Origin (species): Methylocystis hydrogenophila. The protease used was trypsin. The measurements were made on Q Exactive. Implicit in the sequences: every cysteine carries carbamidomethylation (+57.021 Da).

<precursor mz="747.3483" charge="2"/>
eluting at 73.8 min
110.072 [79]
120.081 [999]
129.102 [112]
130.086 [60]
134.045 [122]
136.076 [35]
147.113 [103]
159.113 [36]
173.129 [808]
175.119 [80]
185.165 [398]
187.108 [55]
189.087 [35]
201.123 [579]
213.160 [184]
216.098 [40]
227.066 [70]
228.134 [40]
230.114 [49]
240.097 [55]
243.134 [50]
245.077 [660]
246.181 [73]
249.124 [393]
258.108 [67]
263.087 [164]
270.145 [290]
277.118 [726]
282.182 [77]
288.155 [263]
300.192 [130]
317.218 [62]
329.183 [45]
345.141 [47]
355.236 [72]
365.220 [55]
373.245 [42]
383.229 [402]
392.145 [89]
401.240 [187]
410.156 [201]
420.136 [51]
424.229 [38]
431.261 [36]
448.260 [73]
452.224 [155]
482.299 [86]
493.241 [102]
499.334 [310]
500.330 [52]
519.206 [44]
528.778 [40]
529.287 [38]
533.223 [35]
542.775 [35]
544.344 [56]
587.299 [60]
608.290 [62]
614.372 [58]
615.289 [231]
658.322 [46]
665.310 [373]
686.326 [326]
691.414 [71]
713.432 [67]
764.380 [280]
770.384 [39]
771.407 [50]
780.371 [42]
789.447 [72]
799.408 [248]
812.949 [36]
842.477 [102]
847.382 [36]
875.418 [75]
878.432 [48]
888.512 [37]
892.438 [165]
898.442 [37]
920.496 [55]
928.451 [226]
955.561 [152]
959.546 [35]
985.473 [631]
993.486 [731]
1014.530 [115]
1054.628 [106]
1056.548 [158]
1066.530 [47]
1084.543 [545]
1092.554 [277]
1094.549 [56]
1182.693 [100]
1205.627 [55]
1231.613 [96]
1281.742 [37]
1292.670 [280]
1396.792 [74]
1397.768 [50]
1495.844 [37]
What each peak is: y1 +D (134.045); y2 +E (263.087); y3 +F (410.156); b2 +SV (187.108); b4 +QH (452.224); b5 +Y (615.289); b6 +A (686.326); b7 +L (799.408); b8 +E (928.451); b9 +G (985.473); b9²⁺ (493.241); b10 +V (1084.543); b10²⁺ (542.775); b11 +F (1231.613); y2-H2O (245.077); y3-H2O (392.145); b10-H2O (1066.530); a2 (159.113); a4 (424.229); a10 (1056.548); imm. H (110.072); imm. F (120.081); imm. Y (136.076)
Proposed sequence: SVQHYALEGVFED - 99%
PTMs: none | Calculated mass: 1492.6834 Da | Precursor error: -0.9 ppm | Intensity explained: 34% | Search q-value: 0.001 | Measured neutral mass: 1492.682 Da